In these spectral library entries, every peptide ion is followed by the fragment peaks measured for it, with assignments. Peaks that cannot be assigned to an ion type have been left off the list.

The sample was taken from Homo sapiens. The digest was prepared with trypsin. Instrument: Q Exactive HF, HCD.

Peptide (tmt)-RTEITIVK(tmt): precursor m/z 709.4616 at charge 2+
230.170 969 intact tag
376.276 633 y1
386.271 229 b1
470.292 53 b2-NH3
475.344 263 y2
588.367 81 a3
588.429 124 y3
599.336 193 b3-NH3
616.362 227 b3
689.476 195 y4
700.454 160 precursor-H2O++
700.948 999 precursor-NH3++
712.419 174 b4-NH3
729.445 52 b4
802.559 192 y5
812.482 60 b5-H2O
813.466 269 b5-NH3
830.493 76 b5
915.583 158 a6
926.551 190 b6-NH3
931.604 68 y6
943.577 118 b6
1014.651 186 a7
1025.619 138 b7-NH3
1032.651 141 y7
1042.647 179 b7
Match confidence: 0.99

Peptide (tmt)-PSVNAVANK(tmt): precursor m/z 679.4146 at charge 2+
230.170 999 intact tag
285.156 25 internal VNA
376.276 192 y1
386.260 82 a2
396.244 18 b2-H2O
414.255 218 b2
473.292 21 y2-NH3
485.329 115 a3
490.319 111 y2
495.313 35 b3-H2O
513.323 99 b3
561.356 216 y3
599.372 53 a4
627.367 237 b4
660.425 93 y4
670.409 117 precursor-H2O++
670.901 40 precursor-NH3++
698.404 240 b5
731.461 75 y5
769.478 60 a6
797.472 173 b6
845.504 103 y6
868.509 71 b7
944.574 20 y7
982.552 49 b8
1031.604 35 y8
Match confidence: 0.99